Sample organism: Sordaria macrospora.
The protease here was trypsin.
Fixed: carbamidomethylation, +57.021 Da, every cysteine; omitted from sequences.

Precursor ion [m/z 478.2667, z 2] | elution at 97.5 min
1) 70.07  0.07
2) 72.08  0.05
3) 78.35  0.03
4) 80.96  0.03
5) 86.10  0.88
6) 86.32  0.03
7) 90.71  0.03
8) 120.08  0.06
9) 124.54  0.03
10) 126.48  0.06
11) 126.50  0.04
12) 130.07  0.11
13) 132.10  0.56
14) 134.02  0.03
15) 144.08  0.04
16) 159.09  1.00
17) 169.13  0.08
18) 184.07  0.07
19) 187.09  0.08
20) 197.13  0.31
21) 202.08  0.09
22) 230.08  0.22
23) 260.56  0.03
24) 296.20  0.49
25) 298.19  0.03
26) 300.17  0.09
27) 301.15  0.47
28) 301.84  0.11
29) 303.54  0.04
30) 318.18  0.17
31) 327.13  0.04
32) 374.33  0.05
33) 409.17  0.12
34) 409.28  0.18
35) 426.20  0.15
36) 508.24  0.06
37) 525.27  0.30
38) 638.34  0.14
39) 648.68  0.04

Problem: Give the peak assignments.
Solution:
* 70.07 = imm(P)
* 72.08 = imm(V)
* 86.10 = imm(L/I)
* 132.10 = y1
* 159.09 = imm(W)
* 169.13 = int(PV-CO)
* 197.13 = int(PV)
* 202.08 = a2
* 230.08 = b2
* 296.20 = int(PVV)
* 300.17 = y2-H2O
* 318.18 = y2
* 327.13 = b3
* 409.17 = b4-NH3
* 409.28 = int(PVVL)
* 426.20 = b4
* 508.24 = b5-NH3
* 525.27 = b5

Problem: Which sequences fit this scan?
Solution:
1) NDPVVLWL (prob. 0.99)

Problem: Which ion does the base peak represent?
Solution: Identity of m/z 159.09: imm(W) - the immonium ion of tryptophan.

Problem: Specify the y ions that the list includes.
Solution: y1 and y2.

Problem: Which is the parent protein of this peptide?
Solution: Carboxypeptidase (SMACR_01911, A0A8S8ZX07), residues 178 to 185.

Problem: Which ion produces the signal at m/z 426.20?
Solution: The ion observed at m/z 426.20 is b4. It represents the first 4 residues (NDPV), charge 1+.